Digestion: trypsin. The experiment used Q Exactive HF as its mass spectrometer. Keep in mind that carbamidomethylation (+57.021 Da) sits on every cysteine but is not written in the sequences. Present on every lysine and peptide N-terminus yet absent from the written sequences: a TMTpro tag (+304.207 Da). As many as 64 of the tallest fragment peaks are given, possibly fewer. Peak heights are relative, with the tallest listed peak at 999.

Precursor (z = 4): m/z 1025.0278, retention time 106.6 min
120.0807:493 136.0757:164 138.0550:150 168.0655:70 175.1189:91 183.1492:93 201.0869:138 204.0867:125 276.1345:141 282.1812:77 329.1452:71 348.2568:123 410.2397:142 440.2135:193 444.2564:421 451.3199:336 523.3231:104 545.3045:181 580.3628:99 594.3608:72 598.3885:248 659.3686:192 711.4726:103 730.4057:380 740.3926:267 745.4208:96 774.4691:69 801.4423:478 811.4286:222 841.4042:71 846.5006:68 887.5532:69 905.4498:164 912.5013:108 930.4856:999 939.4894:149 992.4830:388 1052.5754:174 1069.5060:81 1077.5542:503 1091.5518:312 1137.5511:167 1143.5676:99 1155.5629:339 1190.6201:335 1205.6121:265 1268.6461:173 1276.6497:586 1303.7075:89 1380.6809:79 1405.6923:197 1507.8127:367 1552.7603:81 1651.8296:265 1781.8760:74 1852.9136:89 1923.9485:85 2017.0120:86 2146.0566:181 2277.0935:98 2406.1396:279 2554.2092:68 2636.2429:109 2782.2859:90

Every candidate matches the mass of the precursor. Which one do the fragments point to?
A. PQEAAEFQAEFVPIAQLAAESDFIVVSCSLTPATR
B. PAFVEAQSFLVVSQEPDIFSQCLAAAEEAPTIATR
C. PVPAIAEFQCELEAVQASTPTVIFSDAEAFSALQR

A: PQEAAEFQAEFVPIAQLAAESDFIVVSCSLTPATR. Compare the matched b and y ions: 22 for A, 1 for B and 3 for C.

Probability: 99%
What each peak is:
m/z 120.0807: imm(F)
m/z 175.1189: y1
m/z 201.0869: internal-EA
m/z 276.1345: internal-FQ
m/z 282.1812: internal-PIA
m/z 329.1452: internal-QEA
m/z 410.2397: internal-PIAQ
m/z 444.2564: y4
m/z 523.3231: internal-PIAQL
m/z 545.3045: y5
m/z 594.3608: internal-PIAQLA
m/z 659.3686: b3
m/z 730.4057: b4
m/z 745.4208: y7
m/z 801.4423: b5
m/z 905.4498: y8
m/z 930.4856: b6
m/z 992.4830: y9
m/z 1077.5542: b7
m/z 1091.5518: y10
m/z 1190.6201: y11
m/z 1205.6121: b8
m/z 1276.6497: b9
m/z 1303.7075: y12
m/z 1405.6923: b10
m/z 1552.7603: b11
m/z 1651.8296: b12
m/z 1781.8760: y16
m/z 1852.9136: y17
m/z 1923.9485: y18